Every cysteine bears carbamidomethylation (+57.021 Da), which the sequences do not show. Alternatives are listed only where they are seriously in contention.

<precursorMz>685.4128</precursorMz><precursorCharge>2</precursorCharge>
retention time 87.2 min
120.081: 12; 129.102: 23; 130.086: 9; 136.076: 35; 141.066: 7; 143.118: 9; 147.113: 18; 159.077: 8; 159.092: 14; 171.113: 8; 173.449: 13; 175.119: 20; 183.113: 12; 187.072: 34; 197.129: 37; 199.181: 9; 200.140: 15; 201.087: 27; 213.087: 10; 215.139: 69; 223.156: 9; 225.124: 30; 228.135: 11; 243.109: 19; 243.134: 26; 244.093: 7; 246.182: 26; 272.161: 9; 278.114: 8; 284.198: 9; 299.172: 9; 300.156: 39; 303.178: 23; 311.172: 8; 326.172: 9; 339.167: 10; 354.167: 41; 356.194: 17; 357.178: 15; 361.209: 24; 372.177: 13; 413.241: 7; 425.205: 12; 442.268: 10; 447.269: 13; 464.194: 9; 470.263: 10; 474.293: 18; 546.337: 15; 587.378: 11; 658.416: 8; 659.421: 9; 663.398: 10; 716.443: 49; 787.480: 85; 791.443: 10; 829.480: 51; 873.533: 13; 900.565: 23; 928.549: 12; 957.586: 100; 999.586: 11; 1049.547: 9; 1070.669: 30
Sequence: GEILGIAGLVGSKR, probability 0.99
Elemental formula: C60H108N18O18
Calculated mass: 1368.8089 Da
Precursor mass error: +1.6 ppm
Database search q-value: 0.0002
From protein: Galactose/methyl galactoside import ATP-binding protein MglA (mglA, Q8REE1)
Location: 283-296
Peak identities: [(159.08, "a2+"), (175.12, "y1+"), (187.07, "b2+"), (272.16, "a3+"), (284.20, "internal-ILG"), (299.17, "internal-GIAG"), (300.16, "b3+"), (413.24, "b4+"), (442.27, "y9-NH3++"), (447.27, "y4+"), (470.26, "b5+"), (546.34, "y5+"), (659.42, "y6+"), (716.44, "y7+"), (787.48, "y8+"), (900.57, "y9+"), (957.59, "y10+"), (1070.67, "y11+")]
Looks chimeric with: ELEAVGNALIDVK (2+, m/z 685.88): y1+ 147.11, b2+ 243.13, y2+ 246.18, y3+ 361.21, b3+ 372.18, y4+ 474.29, y5+ 587.38, y6+ 658.42, y8+ 829.48, y9+ 928.55, y10+ 999.59

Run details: organism=Fusobacterium nucleatum subsp. nucleatum ATCC 23726. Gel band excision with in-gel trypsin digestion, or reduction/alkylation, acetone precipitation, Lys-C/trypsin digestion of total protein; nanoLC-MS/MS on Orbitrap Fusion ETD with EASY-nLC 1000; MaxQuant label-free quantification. Sample conditions: strain: ATCC 23726; material: cells; genome: NZ_CP028109.1. Digest: trypsin. Fragment spectra were generated by HCD and measured on Orbitrap Fusion.